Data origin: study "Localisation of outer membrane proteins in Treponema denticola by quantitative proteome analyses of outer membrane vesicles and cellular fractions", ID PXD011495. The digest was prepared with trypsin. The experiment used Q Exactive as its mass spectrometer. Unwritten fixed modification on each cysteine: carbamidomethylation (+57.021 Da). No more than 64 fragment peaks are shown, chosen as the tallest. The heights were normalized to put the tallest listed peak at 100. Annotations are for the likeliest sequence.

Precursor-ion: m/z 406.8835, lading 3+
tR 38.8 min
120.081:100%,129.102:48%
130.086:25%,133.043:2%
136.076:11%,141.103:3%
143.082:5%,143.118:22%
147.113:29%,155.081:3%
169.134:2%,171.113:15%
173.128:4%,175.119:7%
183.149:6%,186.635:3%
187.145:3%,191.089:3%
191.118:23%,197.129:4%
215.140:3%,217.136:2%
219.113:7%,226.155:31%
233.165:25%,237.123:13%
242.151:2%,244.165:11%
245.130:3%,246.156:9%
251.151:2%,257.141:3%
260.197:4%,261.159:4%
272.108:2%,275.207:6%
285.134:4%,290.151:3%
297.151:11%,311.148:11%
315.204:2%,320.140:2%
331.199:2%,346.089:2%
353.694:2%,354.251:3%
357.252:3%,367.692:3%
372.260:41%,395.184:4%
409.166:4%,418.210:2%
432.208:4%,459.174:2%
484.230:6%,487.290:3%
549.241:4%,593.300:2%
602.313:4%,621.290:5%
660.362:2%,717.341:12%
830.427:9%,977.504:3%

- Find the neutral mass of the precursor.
  From (m/z − 1.00728) × 3 we get 1217.629 Da.

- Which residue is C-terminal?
  Lysine (K).

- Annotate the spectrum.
  120.081 Imm-F
129.102 y_1-H2O
372.260 y_3
226.155 internal PK
147.113 y_1
233.165 internal FL-CO
130.086 y_1-NH3
191.118 internal AF-CO
143.118 a_2
171.113 b_2
717.341 y_6
830.427 y_7
219.113 internal AF
275.207 y_2
143.082 internal AA
602.313 y_5
261.159 internal FL
290.151 internal AAF
186.635 y_3++
354.251 y_3-H2O
487.290 y_4
977.504 y_8
242.151 b_3
346.089 internal DDD
459.174 internal LDDD

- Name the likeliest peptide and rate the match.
  1. VAAFLDDDPKK - firm, 99%

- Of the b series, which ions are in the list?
  b2 and b3.

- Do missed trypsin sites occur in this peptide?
  1 found, after K10.